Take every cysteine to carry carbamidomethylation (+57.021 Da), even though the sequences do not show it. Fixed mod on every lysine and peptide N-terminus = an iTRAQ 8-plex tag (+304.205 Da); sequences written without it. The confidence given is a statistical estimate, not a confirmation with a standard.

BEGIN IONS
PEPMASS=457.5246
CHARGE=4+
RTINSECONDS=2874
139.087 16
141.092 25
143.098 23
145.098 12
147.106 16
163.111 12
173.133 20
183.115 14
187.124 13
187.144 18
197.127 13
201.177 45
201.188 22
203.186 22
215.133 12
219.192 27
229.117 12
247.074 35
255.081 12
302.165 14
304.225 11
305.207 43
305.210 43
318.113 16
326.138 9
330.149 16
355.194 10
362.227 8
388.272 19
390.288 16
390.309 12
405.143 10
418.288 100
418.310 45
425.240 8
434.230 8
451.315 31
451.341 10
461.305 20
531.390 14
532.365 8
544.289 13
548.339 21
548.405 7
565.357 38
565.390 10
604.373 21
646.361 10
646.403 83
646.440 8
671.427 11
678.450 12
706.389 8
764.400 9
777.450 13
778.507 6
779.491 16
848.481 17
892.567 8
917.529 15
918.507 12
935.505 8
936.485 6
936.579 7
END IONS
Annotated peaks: y1 = 451.315, y2 = 565.357, y3 = 678.450, y4 = 779.491, y5 = 892.567, b1 = 418.288, b2 = 531.390, b3 = 646.403, b4 = 777.450, b5 = 848.481, b6 = 935.505, y2-NH3 = 548.339, a1 = 390.309, int. DMAS = 405.143, tag ion = 305.210
Top candidate: ILDMASITLNK (prob. 99%)
Formula: C67[13C]14H143N19[15N]2O23S; Calculated mass: 1826.0797 Da; Precursor error: -5.7 ppm; Bond coverage: 10 of 10; Observed mass: 1826.069 Da; Residues the ladder does not order: none

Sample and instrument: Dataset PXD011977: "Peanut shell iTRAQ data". Species of origin: Arachis hypogaea. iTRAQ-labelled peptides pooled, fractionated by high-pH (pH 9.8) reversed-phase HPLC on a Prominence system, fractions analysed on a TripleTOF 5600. Sample details: run type: fraction series; material: shell; extract: high-pH reversed-phase peptide fraction; itraq channels: mixed treatment conditions. Enzymatic digestion was performed using trypsin. Mass spectrometer: TripleTOF 5600.